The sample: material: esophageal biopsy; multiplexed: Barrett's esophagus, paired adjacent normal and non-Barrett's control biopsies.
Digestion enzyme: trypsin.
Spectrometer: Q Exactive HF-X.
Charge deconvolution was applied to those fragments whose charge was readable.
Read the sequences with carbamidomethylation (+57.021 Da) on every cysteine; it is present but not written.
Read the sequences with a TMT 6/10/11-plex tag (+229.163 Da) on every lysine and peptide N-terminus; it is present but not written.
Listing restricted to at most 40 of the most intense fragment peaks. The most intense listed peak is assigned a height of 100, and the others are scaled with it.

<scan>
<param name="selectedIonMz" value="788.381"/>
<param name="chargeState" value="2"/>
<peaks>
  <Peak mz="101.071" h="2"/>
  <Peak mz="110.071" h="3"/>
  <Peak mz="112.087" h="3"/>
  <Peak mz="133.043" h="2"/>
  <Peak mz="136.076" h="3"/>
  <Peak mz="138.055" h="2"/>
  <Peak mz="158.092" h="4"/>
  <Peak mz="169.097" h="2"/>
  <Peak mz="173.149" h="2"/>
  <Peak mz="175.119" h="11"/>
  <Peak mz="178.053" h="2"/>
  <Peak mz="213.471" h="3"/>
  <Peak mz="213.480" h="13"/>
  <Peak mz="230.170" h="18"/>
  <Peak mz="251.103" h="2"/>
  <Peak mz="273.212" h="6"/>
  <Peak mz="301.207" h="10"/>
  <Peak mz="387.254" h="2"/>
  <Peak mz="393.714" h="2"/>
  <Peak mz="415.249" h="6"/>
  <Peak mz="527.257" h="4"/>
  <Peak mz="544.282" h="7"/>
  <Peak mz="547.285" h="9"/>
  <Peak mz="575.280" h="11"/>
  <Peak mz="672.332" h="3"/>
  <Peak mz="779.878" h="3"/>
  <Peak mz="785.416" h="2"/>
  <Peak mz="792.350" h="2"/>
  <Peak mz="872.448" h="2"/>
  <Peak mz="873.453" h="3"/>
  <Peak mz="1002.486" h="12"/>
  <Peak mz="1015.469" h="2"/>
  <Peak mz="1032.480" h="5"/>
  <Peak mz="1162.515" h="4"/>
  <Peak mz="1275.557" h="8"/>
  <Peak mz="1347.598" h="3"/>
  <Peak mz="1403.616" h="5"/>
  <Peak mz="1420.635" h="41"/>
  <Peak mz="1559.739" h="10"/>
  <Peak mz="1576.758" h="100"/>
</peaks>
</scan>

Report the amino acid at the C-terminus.
R = arginine.

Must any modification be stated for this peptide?
No reportable modification.

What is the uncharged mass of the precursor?
1574.747 Da [(m/z − 1.00728) × 2].

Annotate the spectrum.
175.119 y1, 544.282 y5, 1275.557 y11, 301.207 b1, 415.249 b2, 575.280 b3, 672.332 b4, 785.416 b5, 872.448 b6, 1032.480 b7, 158.092 y1-NH3, 527.257 y5-NH3, 273.212 a1, 387.254 a2, 547.285 a3, 112.087 immonium R-NH3, 133.043 immonium C(cam), 230.170 intact tag

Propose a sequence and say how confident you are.
ANCPLSCPANSR
Assignment confidence: very high

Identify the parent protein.
IgGFc-binding protein (FCGBP, Q9Y6R7), residues 739 to 750.